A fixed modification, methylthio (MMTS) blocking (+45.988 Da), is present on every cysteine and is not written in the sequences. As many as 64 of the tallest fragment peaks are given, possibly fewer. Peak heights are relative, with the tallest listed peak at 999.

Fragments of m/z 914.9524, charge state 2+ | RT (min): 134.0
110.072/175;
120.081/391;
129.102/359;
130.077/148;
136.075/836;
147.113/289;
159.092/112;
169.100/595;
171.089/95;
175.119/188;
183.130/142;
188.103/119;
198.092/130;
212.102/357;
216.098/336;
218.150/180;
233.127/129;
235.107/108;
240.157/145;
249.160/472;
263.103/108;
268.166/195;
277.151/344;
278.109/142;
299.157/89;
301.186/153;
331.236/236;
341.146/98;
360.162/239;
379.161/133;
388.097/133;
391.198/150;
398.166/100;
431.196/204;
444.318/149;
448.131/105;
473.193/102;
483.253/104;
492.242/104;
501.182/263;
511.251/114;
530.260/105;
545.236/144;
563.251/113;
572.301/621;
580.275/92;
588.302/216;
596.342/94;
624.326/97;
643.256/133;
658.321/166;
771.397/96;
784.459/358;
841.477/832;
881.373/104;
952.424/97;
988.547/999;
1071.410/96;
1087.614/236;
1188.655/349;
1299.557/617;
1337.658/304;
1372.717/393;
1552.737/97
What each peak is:
m/z 147.113: y1 +K
m/z 218.150: y2 +A
m/z 331.236: y3 +L
m/z 444.318: y4 +I
m/z 784.459: y8
m/z 841.477: y9 +G
m/z 988.547: y10 +F
m/z 1087.614: y11 +V
m/z 1188.655: y12 +T
m/z 1337.658: y13 +C
m/z 1552.737: y15 +NT
m/z 277.151: b2 +LY
m/z 391.198: b3 +N
m/z 492.242: b4 +T
m/z 129.102: y1-H2O
m/z 249.160: a2
m/z 188.103: internal NT-CO
m/z 216.098: internal NT
m/z 341.146: internal PDGA
m/z 379.161: internal YNT
m/z 120.081: imm(F)
m/z 136.075: imm(Y)
Candidate: LYNTCTVFGPDGAILAK
Match confidence: 0.99
Other possibilities: none in contention
Mods: only the fixed ones | Monoisotopic mass: 1827.8899 Da | Precursor mass error: +0.2 ppm | Explained intensity: 49% | Protein: omega-amidase (NIT2, A0A8V0XVD3) | Taxon: Gallus gallus | Stretches of unproven order: L1-Y2, P10-A13
Another precursor seems to contribute: DFPAVPYSAWDFNDGK (2+), giving b2 263.103, b4 431.196, b5 530.260, y5 580.275, y7 881.373, y11 1299.557

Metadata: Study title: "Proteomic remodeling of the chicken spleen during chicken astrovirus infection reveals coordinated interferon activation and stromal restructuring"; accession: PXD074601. Derived from Gallus gallus. Experimental condition: strain: specific-pathogen-free White Leghorn; material: spleen; time: 4 days post-infection. Protease for the digest: trypsin. Analysis was carried out on Q Exactive.